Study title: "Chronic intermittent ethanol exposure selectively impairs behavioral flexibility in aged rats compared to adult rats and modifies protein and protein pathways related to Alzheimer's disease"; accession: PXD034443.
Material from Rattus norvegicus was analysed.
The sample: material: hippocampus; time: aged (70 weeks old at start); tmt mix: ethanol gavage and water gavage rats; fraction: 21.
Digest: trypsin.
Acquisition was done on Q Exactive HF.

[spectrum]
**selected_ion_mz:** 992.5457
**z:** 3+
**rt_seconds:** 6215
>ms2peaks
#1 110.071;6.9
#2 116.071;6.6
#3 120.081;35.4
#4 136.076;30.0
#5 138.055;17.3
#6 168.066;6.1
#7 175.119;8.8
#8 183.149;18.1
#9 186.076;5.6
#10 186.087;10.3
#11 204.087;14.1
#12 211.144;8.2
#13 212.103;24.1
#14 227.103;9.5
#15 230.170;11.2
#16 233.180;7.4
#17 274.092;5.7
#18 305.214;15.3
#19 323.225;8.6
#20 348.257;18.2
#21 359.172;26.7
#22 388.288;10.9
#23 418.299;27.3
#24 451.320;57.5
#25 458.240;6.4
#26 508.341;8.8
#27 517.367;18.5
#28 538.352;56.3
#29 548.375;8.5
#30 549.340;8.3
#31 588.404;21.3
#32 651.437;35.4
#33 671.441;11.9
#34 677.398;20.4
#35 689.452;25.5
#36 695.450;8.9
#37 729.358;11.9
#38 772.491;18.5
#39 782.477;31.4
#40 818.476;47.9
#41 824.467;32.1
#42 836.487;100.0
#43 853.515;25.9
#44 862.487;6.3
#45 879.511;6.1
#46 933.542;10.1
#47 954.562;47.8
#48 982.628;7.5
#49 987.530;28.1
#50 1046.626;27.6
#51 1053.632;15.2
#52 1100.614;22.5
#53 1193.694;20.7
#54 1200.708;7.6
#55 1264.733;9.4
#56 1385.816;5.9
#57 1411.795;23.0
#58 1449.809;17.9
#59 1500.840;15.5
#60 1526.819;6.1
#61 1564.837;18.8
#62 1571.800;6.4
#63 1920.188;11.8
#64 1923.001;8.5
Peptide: [TMTpro]-LVATM[Oxidation]PLFANADPNFVTAMLSK[TMTpro] - 99%
Modified residues: a TMTpro tag on the N-terminus, oxidation on M5 and a TMTpro tag on K22; Molecular formula: C123[13C]14H221N27[15N]4O37S2; Monoisotopic mass: 2974.6157 Da; Mass error: -0.2 ppm; Share of listed intensity explained: 71%; Protein match: Potassium/sodium hyperpolarization-activated cyclic nucleotide-gated channel 1 (Hcn1, Q9JKB0); Location: 458-479; Species: Rattus norvegicus; Measured neutral mass: 2974.615 Da; Stretches of unproven order: N10-A11, P13-N14
Fragment ions:
  120.081 imm F
  183.149 int(PL-CO)
  186.087 int(AN)
  211.144 int(PL)
  212.103 int(PN)
  305.214 cleaved tag
  359.172 int(PNF)
  418.299 b(1)
  451.320 y(1)
  458.240 int(PNFV)
  517.367 b(2)
  538.352 y(2)
  588.404 b(3)
  651.437 y(3)
  671.441 b(4)-H2O
  689.452 b(4)
  772.491 b(5)-CH4SO
  782.477 y(4)
  818.476 b(5)-H2O
  836.487 b(5)
  853.515 y(5)
  933.542 b(6)
  954.562 y(6)
  982.628 b(7)-CH4SO
  1046.626 b(7)
  1053.632 y(7)
  1193.694 b(8)
  1200.708 y(8)
  1264.733 b(9)
  1385.816 b(11)-CH4SO
  1411.795 y(10)
  1449.809 b(11)
  1500.840 b(12)-CH4SO
  1526.819 y(11)
  1564.837 b(12)
  1923.001 b(15)